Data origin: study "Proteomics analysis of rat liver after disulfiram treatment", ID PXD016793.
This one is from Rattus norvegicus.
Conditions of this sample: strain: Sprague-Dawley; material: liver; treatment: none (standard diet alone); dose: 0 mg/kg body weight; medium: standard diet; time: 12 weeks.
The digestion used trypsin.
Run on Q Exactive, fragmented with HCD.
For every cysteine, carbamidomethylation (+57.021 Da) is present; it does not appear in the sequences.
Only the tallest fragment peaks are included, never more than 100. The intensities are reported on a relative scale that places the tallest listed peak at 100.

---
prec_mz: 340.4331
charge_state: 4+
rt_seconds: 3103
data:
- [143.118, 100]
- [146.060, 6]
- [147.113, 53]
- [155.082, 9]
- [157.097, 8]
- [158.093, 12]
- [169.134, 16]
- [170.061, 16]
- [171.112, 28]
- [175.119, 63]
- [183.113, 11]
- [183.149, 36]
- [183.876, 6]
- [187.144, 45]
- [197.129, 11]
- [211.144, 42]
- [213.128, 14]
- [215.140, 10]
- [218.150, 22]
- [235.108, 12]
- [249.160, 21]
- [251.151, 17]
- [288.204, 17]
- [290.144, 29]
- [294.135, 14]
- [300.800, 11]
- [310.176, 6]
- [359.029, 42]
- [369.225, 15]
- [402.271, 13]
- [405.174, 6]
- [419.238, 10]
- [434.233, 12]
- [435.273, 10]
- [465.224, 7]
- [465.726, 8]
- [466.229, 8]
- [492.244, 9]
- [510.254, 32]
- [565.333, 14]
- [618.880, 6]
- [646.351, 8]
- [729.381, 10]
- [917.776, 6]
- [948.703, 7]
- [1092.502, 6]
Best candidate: TTLLHM(ox)LKDDR - strong, 90%
PTMs: oxidation on M6
Chemical formula: C57H99N17O19S
Calculated mass: 1357.7024 Da
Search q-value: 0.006
Order taken from the database: T1-L4, H5-M6, L7-K8
Labelled peaks: 175.119 [y1 +R]; 290.144 [y2 +D]; 405.174 [y3 +D]; 646.351 [y5 +LK]; 465.726 [y7^2 +HM(ox)]; 158.093 [y1-NH3]; 466.229 [y7^2 M+1]